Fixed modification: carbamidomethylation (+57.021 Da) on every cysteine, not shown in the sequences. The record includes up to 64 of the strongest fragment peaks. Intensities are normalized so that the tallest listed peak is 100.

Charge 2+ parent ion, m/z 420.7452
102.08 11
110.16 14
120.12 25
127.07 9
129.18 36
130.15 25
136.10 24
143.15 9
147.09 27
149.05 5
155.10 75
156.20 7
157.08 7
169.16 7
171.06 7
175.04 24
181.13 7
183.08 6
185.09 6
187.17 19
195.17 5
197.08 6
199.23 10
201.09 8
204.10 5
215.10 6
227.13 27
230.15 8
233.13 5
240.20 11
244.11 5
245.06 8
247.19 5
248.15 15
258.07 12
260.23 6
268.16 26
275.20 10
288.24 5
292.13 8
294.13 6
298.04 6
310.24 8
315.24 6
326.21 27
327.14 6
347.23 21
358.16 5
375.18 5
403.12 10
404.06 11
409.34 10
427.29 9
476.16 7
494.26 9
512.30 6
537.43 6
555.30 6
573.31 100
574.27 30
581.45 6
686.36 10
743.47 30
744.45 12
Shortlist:
- PGIPEVTK (prob. 99%)
Formula: C38H65N9O12 | Precursor error: +0.7 ppm | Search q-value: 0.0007 | Specificity: one end was not made by the enzyme | Order not shown by the fragments: P4-E5
Fragment ions:
y1: 147.09
y2: 248.15
y3: 347.23
y5: 573.31
y6: 686.36
y7: 743.47
b2: 155.10
b3: 268.16
b5: 494.26
y1-H2O: 129.18
y2-H2O: 230.15
y5-H2O: 555.30
a2: 127.07
a3: 240.20
y5 iso1: 574.27
y7 iso1: 744.45

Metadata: The biological material was derived from Homo sapiens. The sample: material: skeletal muscle biopsy; clinical group: healthy (no neuromuscular disorder); extract: whole tissue protein lysate, tryptic digest. Cleaved with trypsin. The instrument in this experiment was Orbitrap Fusion Lumos; ions were fragmented by HCD. MS2 resolution: low (0.5 m/z tolerance).